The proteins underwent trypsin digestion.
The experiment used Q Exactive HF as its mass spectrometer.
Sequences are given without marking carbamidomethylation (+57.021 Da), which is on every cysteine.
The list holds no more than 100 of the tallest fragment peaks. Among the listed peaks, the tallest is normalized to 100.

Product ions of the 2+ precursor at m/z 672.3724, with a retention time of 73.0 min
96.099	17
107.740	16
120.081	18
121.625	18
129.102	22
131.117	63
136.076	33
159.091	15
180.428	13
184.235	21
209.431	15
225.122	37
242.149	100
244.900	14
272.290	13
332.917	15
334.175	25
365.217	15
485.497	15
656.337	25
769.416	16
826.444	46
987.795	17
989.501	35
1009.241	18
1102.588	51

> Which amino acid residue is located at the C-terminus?
Lysine, K.

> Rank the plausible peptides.
LQLYGIYQAFK (firm)

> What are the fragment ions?
120.081 (imm. F), 129.102 (y1-H2O), 136.076 (imm. Y), 225.122 (b2-NH3), 242.149 (b2), 334.175 (int. LYG), 365.217 (y3), 656.337 (y5), 769.416 (y6), 826.444 (y7), 989.501 (y8), 1102.588 (y9)